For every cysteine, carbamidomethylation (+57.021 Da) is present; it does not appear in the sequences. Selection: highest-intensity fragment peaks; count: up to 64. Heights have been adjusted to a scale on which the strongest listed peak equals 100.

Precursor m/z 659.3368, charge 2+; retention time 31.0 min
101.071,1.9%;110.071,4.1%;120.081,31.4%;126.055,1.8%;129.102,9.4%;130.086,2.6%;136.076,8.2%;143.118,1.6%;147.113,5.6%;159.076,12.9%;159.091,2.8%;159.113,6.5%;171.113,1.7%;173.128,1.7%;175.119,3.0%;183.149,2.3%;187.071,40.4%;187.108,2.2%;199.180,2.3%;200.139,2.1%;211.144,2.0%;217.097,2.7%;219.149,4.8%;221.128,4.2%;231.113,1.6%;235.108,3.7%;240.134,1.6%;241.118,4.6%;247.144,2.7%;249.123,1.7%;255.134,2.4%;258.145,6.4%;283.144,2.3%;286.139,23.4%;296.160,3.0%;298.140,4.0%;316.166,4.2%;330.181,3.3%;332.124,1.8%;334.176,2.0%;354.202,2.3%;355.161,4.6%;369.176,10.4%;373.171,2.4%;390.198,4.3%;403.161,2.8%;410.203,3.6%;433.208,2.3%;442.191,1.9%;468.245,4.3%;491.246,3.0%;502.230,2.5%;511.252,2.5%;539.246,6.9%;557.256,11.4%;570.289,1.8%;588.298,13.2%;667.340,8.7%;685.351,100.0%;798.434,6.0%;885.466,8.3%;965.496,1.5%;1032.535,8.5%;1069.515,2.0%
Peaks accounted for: y1 (147.113), y3 (390.198), y4 (491.246), y5 (588.298), y6 (685.351), y7 (798.434), y8 (885.466), y9 (1032.535), b2 (187.071), b3 (286.139), b4 (433.208), y1-H2O (129.102), y1-NH3 (130.086), y3-NH3 (373.171), y5-H2O (570.289), y6-H2O (667.340), y6-H2O++ (334.176), b5-H2O (502.230), a2 (159.076), a3 (258.145), internal AV-CO (143.118), internal AV (171.113), internal LP-CO (183.149), internal LP (211.144), internal FS-H2O (217.097), internal VF-CO (219.149), internal FS (235.108), internal VF (247.144), internal PPT (296.160), internal PPTN (410.203), internal PTNE (442.191), internal PPTNE (539.246), immonium F (120.081)
Assignment: DAVFSLPPTNEK
Probability: 99%
Formula: C59H92N14O20 | Precursor mass error: -1.7 ppm | Bond coverage: 9 of 11 | Organism: Plasmodium falciparum | Neutral mass: 1316.659 Da

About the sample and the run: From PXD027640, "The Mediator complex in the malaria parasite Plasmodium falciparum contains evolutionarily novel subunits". Organism(s): Plasmodium falciparum 3D7. The study asks whether Plasmodium falciparum has a Mediator complex. It identifies interaction partners of the conserved Mediator subunit PfMed31 by co-immunoprecipitation of HA-tagged PfMed31 from parasites, followed by mass spectrometry. Only one pull-down run is deposited. The sample: strain: 3D7; genotype: PfMed31 HA-tagged; treatment: bait: PfMed31-HA. Peptides were produced with trypsin as the protease. What were the spectra measured on? Q Exactive.